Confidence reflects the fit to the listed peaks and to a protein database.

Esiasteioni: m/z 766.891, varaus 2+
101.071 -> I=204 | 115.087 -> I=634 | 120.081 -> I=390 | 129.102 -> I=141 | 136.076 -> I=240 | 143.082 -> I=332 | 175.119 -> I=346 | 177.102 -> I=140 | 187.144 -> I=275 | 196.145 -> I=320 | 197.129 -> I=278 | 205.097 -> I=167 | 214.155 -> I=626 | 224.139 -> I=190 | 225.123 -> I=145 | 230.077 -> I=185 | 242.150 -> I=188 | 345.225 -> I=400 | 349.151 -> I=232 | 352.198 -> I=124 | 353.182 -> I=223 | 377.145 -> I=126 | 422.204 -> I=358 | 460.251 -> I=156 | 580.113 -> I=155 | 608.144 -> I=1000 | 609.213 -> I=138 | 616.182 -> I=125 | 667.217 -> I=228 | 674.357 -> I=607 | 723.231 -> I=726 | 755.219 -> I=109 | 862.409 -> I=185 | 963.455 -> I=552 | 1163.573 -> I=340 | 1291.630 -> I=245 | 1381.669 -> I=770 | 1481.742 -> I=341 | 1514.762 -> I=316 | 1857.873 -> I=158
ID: QIQSLTC[Propionamide]EVDGLR
Match confidence: 0.70
Measured neutral mass: 1531.767 Da
Peaks accounted for: 101.071 a1+ | 175.119 y1+ | 214.155 a2+ | 224.139 b2-H2O+ | 225.123 b2-NH3+ | 242.150 b2+ | 345.225 y3+ | 352.198 b3-H2O+ | 353.182 b3-NH3+ | 460.251 y4+ | 862.409 y7+ | 963.455 y8+ | 1163.573 y10+ | 1291.630 y11+

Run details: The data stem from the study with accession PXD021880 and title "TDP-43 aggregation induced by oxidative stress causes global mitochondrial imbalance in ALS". The sample was sourced from Mus musculus. Digestion was done with trypsin. These spectra were measured on Q Exactive HF. These are deconvoluted peaks, so an ion of higher charge, the precursor included, can appear at its 1+ m/z.